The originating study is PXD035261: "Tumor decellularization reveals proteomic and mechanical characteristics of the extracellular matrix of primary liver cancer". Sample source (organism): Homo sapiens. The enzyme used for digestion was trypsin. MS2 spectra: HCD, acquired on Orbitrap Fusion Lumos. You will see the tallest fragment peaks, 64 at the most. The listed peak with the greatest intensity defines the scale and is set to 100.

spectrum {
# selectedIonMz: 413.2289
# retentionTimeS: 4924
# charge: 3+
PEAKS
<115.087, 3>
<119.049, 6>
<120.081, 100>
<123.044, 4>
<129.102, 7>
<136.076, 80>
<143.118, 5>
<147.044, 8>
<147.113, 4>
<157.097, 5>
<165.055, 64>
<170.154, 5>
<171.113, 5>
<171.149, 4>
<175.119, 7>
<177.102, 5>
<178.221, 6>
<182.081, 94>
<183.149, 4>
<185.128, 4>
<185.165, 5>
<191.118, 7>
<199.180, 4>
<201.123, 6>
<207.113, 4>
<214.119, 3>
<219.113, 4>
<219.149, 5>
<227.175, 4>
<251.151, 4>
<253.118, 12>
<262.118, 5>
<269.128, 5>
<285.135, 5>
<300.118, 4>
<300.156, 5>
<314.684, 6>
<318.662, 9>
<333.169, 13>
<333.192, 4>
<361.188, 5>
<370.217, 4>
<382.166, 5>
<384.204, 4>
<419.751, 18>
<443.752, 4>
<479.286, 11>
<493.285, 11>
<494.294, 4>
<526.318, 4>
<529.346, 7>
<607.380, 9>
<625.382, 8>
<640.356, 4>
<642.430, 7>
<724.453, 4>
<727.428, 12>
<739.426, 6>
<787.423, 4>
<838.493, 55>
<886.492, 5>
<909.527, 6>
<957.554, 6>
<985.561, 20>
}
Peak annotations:
y1+ +Y: 182.081
y2+ +A: 253.118
b4+: 526.318
b5+ +V: 625.382
b6+ +V: 724.453
b8+ +GG: 838.493
b8++: 419.751
b9+ +F: 985.561
b9++: 493.285
VG-CO internal: 129.102
VG internal: 157.097
FA-CO internal: 191.118
VGG internal: 214.119
FA internal: 219.113
LH internal: 251.151
GGF internal: 262.118
HF internal: 285.135
VGGF internal: 361.188
HFV internal: 384.204
immonium F: 120.081
immonium Y: 136.076
Best candidate: KLHFVVGGFAY, 0.99
Chemical formula: C62H88N14O13 | Monoisotopic mass: 1236.6655 Da | Matched intensity: 60% | Bonds covered: 6 of 10 | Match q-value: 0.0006 | Protein match: ADAMTS-like protein 1 (ADAMTSL1, Q8N6G6) | Measured neutral mass: 1236.665 Da | Termini: one end was not made by the enzyme | Residues whose order the peaks leave open: K1-F4